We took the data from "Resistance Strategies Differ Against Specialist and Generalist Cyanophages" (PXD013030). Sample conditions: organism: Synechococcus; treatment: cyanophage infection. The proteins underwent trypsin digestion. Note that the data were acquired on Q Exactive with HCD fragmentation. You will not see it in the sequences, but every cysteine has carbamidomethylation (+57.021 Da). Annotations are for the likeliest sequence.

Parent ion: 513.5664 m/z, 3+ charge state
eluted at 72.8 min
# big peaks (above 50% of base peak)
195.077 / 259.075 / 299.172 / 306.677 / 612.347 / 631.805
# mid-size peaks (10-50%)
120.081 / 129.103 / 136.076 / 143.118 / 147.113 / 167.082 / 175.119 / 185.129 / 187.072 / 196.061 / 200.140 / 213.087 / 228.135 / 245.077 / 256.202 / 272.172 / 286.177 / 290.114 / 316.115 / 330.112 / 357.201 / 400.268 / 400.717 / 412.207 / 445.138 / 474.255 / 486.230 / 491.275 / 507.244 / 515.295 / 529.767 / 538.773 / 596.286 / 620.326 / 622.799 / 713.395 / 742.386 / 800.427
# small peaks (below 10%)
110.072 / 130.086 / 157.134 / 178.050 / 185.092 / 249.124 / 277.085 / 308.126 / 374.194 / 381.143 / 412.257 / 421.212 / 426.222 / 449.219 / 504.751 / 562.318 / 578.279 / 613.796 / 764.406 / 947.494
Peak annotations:
- y1, 175.12
- y2, 272.17
- y3, 400.27
- y4, 515.30
- y5, 612.35
- y5++, 306.68
- y6, 713.40
- y6++, 357.20
- y7, 800.43
- y7++, 400.72
- y8, 947.49
- y8++, 474.26
- y9++, 538.77
- y10++, 596.29
- y11++, 631.81
- b2, 277.09
- y9-H2O++, 529.77
- y11-H2O++, 622.80
- b2-CH4SO, 213.09
- b2-H2O, 259.08
- b3-H2O, 330.11
- b4-H2O, 445.14
- AD internal, 187.07
- DE internal, 245.08
- ADE internal, 316.12
- imm(F), 120.08
Best candidate: EM[+15.9949]ADEFSTPDKPR
Confidence in the match: almost certain
Chemical formula: C64H99N17O25S
Theoretical neutral mass: 1537.6719 Da
Intensity explained: 53%
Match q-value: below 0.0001
Precursor neutral mass: 1537.677 Da